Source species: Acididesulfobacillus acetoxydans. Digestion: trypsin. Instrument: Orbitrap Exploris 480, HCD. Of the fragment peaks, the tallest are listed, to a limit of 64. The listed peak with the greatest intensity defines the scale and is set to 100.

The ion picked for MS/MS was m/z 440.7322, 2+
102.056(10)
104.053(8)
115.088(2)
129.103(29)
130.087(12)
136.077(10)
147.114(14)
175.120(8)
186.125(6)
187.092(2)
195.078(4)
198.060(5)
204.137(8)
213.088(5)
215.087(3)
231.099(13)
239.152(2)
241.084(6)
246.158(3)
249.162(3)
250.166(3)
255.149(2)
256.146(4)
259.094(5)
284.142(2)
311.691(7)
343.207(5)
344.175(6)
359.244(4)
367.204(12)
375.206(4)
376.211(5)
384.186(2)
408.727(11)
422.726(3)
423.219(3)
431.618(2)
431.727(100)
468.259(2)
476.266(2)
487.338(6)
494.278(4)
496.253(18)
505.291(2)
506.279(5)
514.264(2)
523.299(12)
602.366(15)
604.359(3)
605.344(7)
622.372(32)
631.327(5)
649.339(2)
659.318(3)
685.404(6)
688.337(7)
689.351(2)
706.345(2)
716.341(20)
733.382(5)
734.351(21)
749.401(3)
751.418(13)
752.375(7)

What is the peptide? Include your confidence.
EEVRYGK (99%)

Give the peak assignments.
a1 at 102.056 | y1-18 at 129.103 | y1-17 at 130.087 | immonium Y at 136.077 | y1 at 147.114 | y2-18 at 186.125 | y2 at 204.137 | a2 at 231.099 | b2-18 at 241.084 | b2 at 259.094 | y5^2 at 311.691 | y3 at 367.204 | y6^2 at 376.211 | prec-18^2 at 431.727 | internal VRYG at 476.266 | b4-18 at 496.253 | y4-18 at 505.291 | y4-17 at 506.279 | b4 at 514.264 | y4 at 523.299 | y5-17 at 605.344 | y5 at 622.372 | b5-18 at 659.318 | b6-18 at 716.341 | b6 at 734.351 | y6 at 751.418
Likely also present: MM(+15.99)DKIAR [z=2] - y1 at 175.120 | y2 at 246.158 | y3 at 359.244 | y4 at 487.338 | y5 at 602.366 | y6 at 749.401